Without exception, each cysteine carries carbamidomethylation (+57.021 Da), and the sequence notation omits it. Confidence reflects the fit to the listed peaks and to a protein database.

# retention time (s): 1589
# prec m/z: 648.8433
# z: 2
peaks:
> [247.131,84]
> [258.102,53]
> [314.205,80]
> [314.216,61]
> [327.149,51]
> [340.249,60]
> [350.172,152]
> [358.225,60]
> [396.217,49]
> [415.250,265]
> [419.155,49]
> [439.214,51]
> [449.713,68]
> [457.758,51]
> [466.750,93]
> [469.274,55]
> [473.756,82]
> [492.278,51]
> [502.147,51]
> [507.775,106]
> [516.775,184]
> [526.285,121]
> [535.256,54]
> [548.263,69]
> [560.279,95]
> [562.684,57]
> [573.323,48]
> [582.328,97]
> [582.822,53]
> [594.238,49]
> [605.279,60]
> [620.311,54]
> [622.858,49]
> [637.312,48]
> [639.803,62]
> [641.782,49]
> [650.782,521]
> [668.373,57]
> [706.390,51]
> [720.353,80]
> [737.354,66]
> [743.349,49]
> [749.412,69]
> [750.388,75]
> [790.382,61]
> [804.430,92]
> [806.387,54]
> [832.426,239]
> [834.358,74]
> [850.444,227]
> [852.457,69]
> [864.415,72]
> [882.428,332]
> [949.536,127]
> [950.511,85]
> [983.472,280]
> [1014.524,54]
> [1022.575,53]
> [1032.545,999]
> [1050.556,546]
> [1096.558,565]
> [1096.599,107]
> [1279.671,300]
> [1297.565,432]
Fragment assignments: 247.13 [y2] | 314.21 [b3] | 415.25 [b4] | 516.78 [b11-H2O++] | 535.26 [PHTAGA internal] | 573.32 [b12-H2O++] | 582.33 [b12++] | 864.42 [y9-H2O] | 882.43 [y9] | 983.47 [y10] | 1032.55 [b11-H2O] | 1050.56 [b11] | 1096.56 [y11]
Top candidate: TVLTPHTAGATLD (more likely than not)
Observed mass: 1295.672 Da

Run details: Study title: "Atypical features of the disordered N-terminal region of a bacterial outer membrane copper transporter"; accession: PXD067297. Sample organism: Caulobacter vibrioides NA1000. The sample: strain: NA1000; medium: PYE. The digest was prepared with trypsin. Which instrument? timsTOF Pro.